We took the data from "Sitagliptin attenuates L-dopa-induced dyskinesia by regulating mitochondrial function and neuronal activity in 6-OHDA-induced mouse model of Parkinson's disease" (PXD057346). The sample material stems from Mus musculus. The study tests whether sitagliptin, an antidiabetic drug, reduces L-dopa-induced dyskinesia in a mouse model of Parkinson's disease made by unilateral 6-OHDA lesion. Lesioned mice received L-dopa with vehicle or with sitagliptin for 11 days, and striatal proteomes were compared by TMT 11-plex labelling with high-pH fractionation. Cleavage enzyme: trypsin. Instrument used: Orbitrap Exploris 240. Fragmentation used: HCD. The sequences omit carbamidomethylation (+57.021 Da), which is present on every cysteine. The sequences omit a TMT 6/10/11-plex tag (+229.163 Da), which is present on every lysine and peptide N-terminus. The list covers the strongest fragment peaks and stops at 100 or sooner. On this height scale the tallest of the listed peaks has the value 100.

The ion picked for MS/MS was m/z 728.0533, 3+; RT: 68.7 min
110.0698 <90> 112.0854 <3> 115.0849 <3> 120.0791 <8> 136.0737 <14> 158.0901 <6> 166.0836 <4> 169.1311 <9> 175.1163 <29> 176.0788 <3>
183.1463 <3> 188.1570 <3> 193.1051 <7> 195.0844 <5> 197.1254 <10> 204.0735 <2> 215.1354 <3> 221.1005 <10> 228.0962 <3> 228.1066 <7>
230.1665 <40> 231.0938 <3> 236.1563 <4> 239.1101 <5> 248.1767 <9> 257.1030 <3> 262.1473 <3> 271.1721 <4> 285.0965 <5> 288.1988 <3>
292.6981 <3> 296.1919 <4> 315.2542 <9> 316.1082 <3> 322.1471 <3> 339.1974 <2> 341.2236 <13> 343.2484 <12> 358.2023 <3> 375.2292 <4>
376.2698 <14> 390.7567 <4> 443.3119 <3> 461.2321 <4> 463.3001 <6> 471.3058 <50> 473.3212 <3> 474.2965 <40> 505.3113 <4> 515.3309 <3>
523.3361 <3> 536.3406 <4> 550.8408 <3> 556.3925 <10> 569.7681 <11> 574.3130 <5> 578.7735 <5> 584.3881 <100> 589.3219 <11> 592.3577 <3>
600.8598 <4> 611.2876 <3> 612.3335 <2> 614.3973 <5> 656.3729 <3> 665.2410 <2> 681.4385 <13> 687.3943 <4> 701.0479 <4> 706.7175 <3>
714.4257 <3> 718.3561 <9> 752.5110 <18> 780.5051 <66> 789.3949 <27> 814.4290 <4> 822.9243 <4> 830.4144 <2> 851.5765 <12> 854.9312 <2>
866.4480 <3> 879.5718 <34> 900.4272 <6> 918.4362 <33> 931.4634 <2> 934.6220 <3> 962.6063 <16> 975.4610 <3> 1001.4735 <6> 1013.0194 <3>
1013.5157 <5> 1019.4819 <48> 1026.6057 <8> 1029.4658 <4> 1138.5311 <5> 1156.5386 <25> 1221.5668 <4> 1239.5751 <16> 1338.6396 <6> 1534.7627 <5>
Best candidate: IQLPVVM(+15.99)HTEAEDVSLR 0.99
Mods: oxidation on M7; Bonds covered: 16 of 16; Organism: Mus musculus
Interpreted peaks: 584.3881: b3; 110.0698: imm H; 780.5051: b5; 471.3058: b2; 1019.4819: y9; 474.2965: y4; 230.1665: intact tag; 879.5718: b6; 918.4362: y8; 175.1163: y1; 789.3949: y7; 1156.5386: y10; 752.5110: a5; 962.6063: b7-CH4SO; 1239.5751: y11-CH4SO; 681.4385: b4; 343.2484: b1; 851.5765: a6; 569.7681: y10-H2O++; 589.3219: y5; 221.1005: internal HT-H2O; 556.3925: a3; 197.1254: internal PV; 315.2542: a1; 169.1311: internal PV-CO; 718.3561: y6; 1026.6057: b7; 1001.4735: y9-H2O; 1338.6396: y12-CH4SO; 900.4272: y8-H2O; 158.0901: y1-NH3; 239.1101: internal HT; 1138.5311: y10-H2O; 1534.7627: y14-CH4SO; 285.0965: internal M(+15.99)H; 578.7735: y10++; 271.1721: y2-NH3; 375.2292: y3; 296.1919: internal PVV; 443.3119: a2; 358.2023: y3-NH3; 257.1030: internal M(+15.99)H-CO; 316.1082: internal AED; 706.7175: precursor-CH4SO+++; 112.0854: imm R-NH3; 231.0938: internal TE; 288.1988: y2; 854.9312: b13++; 339.1974: internal QLP